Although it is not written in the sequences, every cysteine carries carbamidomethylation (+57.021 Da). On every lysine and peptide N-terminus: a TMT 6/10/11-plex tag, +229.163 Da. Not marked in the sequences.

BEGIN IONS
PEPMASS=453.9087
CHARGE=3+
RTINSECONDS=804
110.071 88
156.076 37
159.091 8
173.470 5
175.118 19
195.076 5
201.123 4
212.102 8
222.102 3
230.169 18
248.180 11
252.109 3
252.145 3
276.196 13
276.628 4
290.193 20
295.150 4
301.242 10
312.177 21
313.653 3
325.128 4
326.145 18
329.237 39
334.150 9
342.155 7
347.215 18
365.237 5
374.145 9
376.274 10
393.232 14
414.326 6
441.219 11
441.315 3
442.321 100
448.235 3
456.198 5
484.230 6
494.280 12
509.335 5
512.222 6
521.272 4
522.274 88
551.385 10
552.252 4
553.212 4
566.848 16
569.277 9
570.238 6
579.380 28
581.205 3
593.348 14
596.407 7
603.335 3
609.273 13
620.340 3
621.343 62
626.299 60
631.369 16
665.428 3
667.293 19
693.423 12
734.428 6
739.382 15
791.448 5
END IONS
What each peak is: 175.118 (y1), 312.177 (y2), 441.219 (y3), 569.277 (y4), 626.299 (y5), 313.653 (y5++), 739.382 (y6), 393.232 (b1), 522.274 (b2), 621.343 (b3), 734.428 (b4), 791.448 (b5), 295.150 (y2-NH3), 552.252 (y4-NH3), 276.628 (y4-NH3++), 609.273 (y5-NH3), 603.335 (b3-H2O), 365.237 (a1), 494.280 (a2), 593.348 (a3), 448.235 (precursor-NH3+++), 110.071 (imm. H), 230.169 (tag ion)
Best candidate: YEVLGQEHR
Estimated probability: 90%
Elemental formula: C57[13C]4H95N16[15N]O18
Calculated mass: 1358.7146 Da
Mass error: -7.6 ppm
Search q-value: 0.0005
Protein match: Putative cytoplasm protein (CTHT_0055190, G0SBY0)
Position in protein: 428-436
Species: Chaetomium thermophilum
Observed mass: 1358.704 Da
Order not fixed by the main ion series: none

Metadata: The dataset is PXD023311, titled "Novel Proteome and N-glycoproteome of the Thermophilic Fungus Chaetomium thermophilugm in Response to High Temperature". Organism(s): Thermochaetoides thermophila. Experimental condition: strain: CGMCC 3.17990; material: mycelium; medium: CCM medium; time: 3 days growth; temperature: 30, 50 and 55 °C mixed in one TMT set; fraction: 12. Proteolysis: trypsin. The mass spectrometer used was Q Exactive Plus, with HCD as the fragmentation method.